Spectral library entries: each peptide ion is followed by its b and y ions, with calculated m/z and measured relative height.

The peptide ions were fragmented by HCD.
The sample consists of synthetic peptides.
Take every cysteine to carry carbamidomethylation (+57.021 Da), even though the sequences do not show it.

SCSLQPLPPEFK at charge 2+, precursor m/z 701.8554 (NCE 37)
147.113/4 <y1>
248.070/18 <b2>
294.181/10 <y2>
335.102/18 <b3>
423.224/2 <y3>
448.186/2 <b4>
520.277/15 <y4>
617.329/100 <y5>
730.413/3 <y6>
827.466/15 <y7>

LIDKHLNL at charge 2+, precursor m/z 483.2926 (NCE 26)
132.102/23 <y1>
227.175/27 <b2>
246.145/16 <y2>
417.745/42 <b7(2+)>
426.751/48 <y7(2+)>
470.297/6 <b4>
496.288/7 <y4>
624.383/7 <y5>
720.440/19 <b6>
739.410/100 <y6>
852.494/14 <y7>

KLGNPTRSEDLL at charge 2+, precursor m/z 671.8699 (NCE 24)
549.781/100 <b10(2+)>
606.323/100 <b11(2+)>
930.489/40 <y8>
1101.553/60 <y10>
1214.638/40 <y11>

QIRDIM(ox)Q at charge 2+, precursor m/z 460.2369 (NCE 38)
147.076/52 <y1>
257.143/15 <b4(2+)>
294.112/11 <y2>
513.278/100 <b4>
626.362/50 <b5>
773.397/10 <b6>

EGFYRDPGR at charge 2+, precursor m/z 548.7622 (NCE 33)
175.119/12 <y1>
187.071/1 <b2>
329.193/100 <y3>
334.140/2 <b3>
444.220/2 <y4>
484.241/7 <y8(2+)>
653.304/3 <b5>
768.331/68 <b6>
922.405/2 <b8>

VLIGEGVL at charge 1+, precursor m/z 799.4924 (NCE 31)
132.102/6 <y1>
213.160/100 <b2>
231.170/6 <y2>
288.192/10 <y3>
326.244/16 <b3>
383.265/16 <b4>
417.234/5 <y4>
474.256/12 <y5>
512.308/12 <b5>
569.329/52 <b6>
587.340/25 <y6>
668.398/17 <b7>

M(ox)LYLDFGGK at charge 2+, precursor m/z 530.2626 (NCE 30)
147.113/5 <y1>
204.134/7 <y2>
261.127/30 <b2>
261.156/15 <y3>
262.129/2 <y5(2+)>
400.203/2 <y7(2+)>
408.224/37 <y4>
424.190/23 <b3>
523.251/32 <y5>
636.335/51 <y6>
652.301/2 <b5>
799.398/100 <y7>
912.483/15 <y8>

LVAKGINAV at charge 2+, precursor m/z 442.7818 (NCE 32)
118.086/56 <y1>
189.123/30 <y2>
213.160/54 <b2>
284.197/8 <b3>
303.166/6 <y3>
348.724/4 <b7(2+)>
412.292/4 <b4>
469.313/16 <b5>
473.272/4 <y5>
582.397/16 <b6>
601.367/17 <y6>
672.404/100 <y7>
696.440/30 <b7>
767.477/18 <b8>
771.472/17 <y8>

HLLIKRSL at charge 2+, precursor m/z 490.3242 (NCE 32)
110.071/40 <immonium H>
132.102/1 <y1>
251.150/48 <b2>
364.234/5 <b3>
365.253/3 <y6(2+)>
375.235/3 <y3>
381.261/2 <b6(2+)>
421.795/7 <y7(2+)>
477.318/2 <b4>
503.330/11 <y4>
616.414/30 <y5>
729.498/100 <y6>
842.582/40 <y7>

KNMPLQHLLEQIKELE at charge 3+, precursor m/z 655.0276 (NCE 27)
148.060/50 <y1>
261.145/36 <y2>
374.186/20 <b3>
390.187/7 <y3>
425.224/86 <b7(2+)>
471.238/2 <b4>
481.766/100 <b8(2+)>
501.279/1 <y8(2+)>
518.282/32 <y4>
538.308/49 <b9(2+)>
557.821/5 <y9(2+)>
584.323/8 <b5>
602.829/38 <b10(2+)>
626.351/25 <y10(2+)>
631.366/19 <y5>
666.858/58 <b11(2+)>
690.380/3 <y11(2+)>
712.381/32 <b6>
723.400/67 <b12(2+)>
746.922/3 <y12(2+)>
759.425/16 <y6>
787.448/27 <b13(2+)>
795.448/69 <y13(2+)>
849.440/24 <b7>
851.969/50 <b14(2+)>
860.969/40 <y14(2+)>
888.467/40 <y7>
908.511/26 <b15(2+)>
917.990/72 <y15(2+)>
962.524/6 <b8>
1001.551/50 <y8>
1114.635/11 <y9>
1204.651/3 <b10>
1251.694/3 <y10>
1332.709/2 <b11>

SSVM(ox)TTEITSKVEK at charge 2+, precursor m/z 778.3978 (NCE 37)
147.113/51 <y1>
175.071/41 <b2>
274.140/66 <b3>
276.155/40 <y2>
375.224/37 <y3>
421.175/36 <b4>
503.319/44 <y4>
517.790/13 <y9(2+)>
590.351/60 <y5>
641.832/16 <y11(2+)>
691.398/100 <y6>
804.483/67 <y7>
933.525/49 <y8>
1034.573/69 <y9>
1135.620/97 <y10>

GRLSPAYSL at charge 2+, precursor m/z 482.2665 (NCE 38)
132.102/47 <y1>
214.130/7 <b2>
219.134/54 <y2>
256.153/9 <b5(2+)>
291.672/2 <b6(2+)>
327.214/3 <b3>
373.203/2 <b7(2+)>
414.246/20 <b4>
511.299/3 <b5>
582.336/100 <b6>
745.399/33 <b7>
832.431/8 <b8>